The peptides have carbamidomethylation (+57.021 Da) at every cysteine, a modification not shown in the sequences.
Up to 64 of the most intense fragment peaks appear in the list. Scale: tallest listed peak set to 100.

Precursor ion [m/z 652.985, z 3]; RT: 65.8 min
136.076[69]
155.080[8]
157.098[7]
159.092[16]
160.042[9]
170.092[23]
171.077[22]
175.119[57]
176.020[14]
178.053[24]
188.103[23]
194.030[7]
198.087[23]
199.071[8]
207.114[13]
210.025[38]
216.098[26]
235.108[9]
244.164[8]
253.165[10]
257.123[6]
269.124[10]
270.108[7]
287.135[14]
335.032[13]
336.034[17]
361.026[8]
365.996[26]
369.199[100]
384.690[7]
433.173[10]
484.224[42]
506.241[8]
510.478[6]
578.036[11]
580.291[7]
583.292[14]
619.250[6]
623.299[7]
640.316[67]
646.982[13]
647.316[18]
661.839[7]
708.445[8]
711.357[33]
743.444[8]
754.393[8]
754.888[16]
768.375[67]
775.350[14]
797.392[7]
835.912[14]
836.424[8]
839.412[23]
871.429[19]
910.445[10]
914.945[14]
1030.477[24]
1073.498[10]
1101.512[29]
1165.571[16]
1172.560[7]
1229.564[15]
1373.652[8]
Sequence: QSAYWRPSAAAGAGVDGHR
Probability: 0.99
Modified residues: none
Monoisotopic mass: 1955.9351 Da
Backbone bonds with an ion: 13 of 18
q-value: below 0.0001
Marked peaks: 136.076 (imm. Y); 157.098 (int GV); 159.092 (imm. W); 175.119 (y1); 188.103 (a2); 198.087 (b2-H2O); 199.071 (b2-NH3); 207.114 (int AY-CO); 216.098 (b2); 235.108 (int AY); 257.123 (int AGAG); 269.124 (b3-H2O); 270.108 (b3-NH3); 287.135 (b3); 369.199 (y3); 384.690 (y8^2+); 433.173 (b4-NH3); 484.224 (y4); 583.292 (y5); 619.250 (b5-NH3); 640.316 (y6); 646.982 (precursor-H2O^3+); 647.316 (precursor-NH3^3+); 711.357 (y7); 768.375 (y8); 775.350 (b6-NH3); 835.912 (y16^2+); 839.412 (y9); 871.429 (y17^2+); 910.445 (y10); 914.945 (y18^2+); 1030.477 (b9-NH3); 1101.512 (b10-NH3); 1165.571 (y13); 1229.564 (b12-NH3)

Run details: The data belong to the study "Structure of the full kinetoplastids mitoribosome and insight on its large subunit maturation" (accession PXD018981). Species listed for the study: Leishmania tarentolae and Trypanosoma cruzi cruzi. Proteolysis: trypsin. Mass spectrometer Q Exactive, fragmentation HCD.